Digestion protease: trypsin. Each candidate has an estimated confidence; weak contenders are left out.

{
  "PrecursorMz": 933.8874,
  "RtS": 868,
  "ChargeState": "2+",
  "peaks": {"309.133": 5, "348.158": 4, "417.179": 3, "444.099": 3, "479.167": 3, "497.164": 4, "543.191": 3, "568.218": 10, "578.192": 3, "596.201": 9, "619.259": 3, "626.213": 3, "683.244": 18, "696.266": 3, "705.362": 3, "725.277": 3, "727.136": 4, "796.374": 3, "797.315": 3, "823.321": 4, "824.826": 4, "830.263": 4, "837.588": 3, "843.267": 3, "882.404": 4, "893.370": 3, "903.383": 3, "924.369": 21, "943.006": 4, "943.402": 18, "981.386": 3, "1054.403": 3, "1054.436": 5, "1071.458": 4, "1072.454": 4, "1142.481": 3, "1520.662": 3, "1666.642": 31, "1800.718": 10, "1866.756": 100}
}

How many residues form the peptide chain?
The peptide has 15 residues.

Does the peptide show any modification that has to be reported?
Yes, report oxidation on M3, carbamidomethylation on C13 and carbamidomethylation on C14.

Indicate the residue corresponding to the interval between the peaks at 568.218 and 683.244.
With a residue mass of 115.027, aspartate (D) matches the gap of 115.026.

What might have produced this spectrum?
TVM(+15.99)DDFAQFLDTC(+57.02)C(+57.02)K [very strong]

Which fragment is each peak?
568.218	y4
683.244	y5 +D
943.402	y7 +FL
1142.481	y9 +AQ
1666.642	y13
348.158	b3 +TVM(+15.99)
725.277	b6 +DDF
924.369	b8 +AQ
1054.436	y8-17
824.826	y13-18(2+)
1054.403	b9-17
1866.756	precursor

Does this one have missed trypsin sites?
There are none.

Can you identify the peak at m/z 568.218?
The peak at m/z 568.218 is the ion y4, which here means the last 4 residues (TCCK), charge 1+.

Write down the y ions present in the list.
y4, y5, y7, y9 and y13.